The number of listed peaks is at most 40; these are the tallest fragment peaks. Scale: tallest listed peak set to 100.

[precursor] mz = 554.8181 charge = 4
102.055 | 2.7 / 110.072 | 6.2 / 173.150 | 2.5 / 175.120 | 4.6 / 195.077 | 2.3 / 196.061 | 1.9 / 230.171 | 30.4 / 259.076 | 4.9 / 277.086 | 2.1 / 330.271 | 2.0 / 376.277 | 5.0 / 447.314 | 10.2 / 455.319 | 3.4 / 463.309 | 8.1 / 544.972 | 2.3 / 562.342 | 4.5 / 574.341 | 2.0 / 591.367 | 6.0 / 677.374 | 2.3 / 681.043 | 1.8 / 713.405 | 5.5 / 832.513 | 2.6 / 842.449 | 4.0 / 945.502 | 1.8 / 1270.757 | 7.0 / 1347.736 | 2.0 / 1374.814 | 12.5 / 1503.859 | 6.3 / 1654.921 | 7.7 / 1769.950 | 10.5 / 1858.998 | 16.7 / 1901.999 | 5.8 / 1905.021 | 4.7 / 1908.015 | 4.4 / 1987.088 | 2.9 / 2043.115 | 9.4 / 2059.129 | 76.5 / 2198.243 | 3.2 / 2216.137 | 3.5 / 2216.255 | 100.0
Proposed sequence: (tmt)-KPEEESPRK(tmt)DDAK(tmt)
Estimated confidence: probable, 85%
Close rivals: K(tmt)PEEESPRK(tmt)DDAK(tmt) (unlikely, 15%)
Positional isomers that this scan does not fully resolve.
Chemical formula: C87[13C]12H165N22[15N]3O31 | Calculated mass: 2215.2417 Da | Matched intensity: 59% | Cleavages seen: 9 of 12 | Protein: Nuclear autoantigenic sperm protein (NASP, P49321) | Residues: 721-733 | Taxon: Homo sapiens | Measured neutral mass: 2215.243 Da
Marked peaks (first sequence):
102.055 | 2.7 imm. E / 110.072 | 6.2 unknown / 173.150 | 2.5 unknown / 175.120 | 4.6 unknown / 195.077 | 2.3 unknown / 196.061 | 1.9 unknown / 230.171 | 30.4 intact tag / 259.076 | 4.9 unknown / 277.086 | 2.1 unknown / 330.271 | 2.0 a1 / 376.277 | 5.0 y1 / 447.314 | 10.2 y2 / 455.319 | 3.4 b2 / 463.309 | 8.1 unknown / 544.972 | 2.3 y10^3 / 562.342 | 4.5 y3 / 574.341 | 2.0 unknown / 591.367 | 6.0 unknown / 677.374 | 2.3 y4 / 681.043 | 1.8 unknown / 713.405 | 5.5 b4 / 832.513 | 2.6 unknown / 842.449 | 4.0 b5 / 945.502 | 1.8 unknown / 1270.757 | 7.0 y7-17 / 1347.736 | 2.0 unknown / 1374.814 | 12.5 y8 / 1503.859 | 6.3 y9 / 1654.921 | 7.7 b10 / 1769.950 | 10.5 b11 / 1858.998 | 16.7 y12 / 1901.999 | 5.8 unknown / 1905.021 | 4.7 unknown / 1908.015 | 4.4 unknown / 1987.088 | 2.9 unknown / 2043.115 | 9.4 unknown / 2059.129 | 76.5 unknown / 2198.243 | 3.2 unknown / 2216.137 | 3.5 unknown / 2216.255 | 100.0 precursor

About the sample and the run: The sample material stems from Homo sapiens. Sample conditions: strain: iPSC line with NKX2-1 GFP and SFTPC tdTomato reporters; material: iPSC-derived alveolar epithelial type 2 cells; genotype: doxycycline-inducible KRAS G12D in AAVS1; extract: whole proteome; tmt mix: doxycycline vs vehicle. Digestion enzyme: trypsin. Instrument = Q Exactive HF-X. Processing: isotope clusters collapsed and converted to charge 1; other peaks left as measured.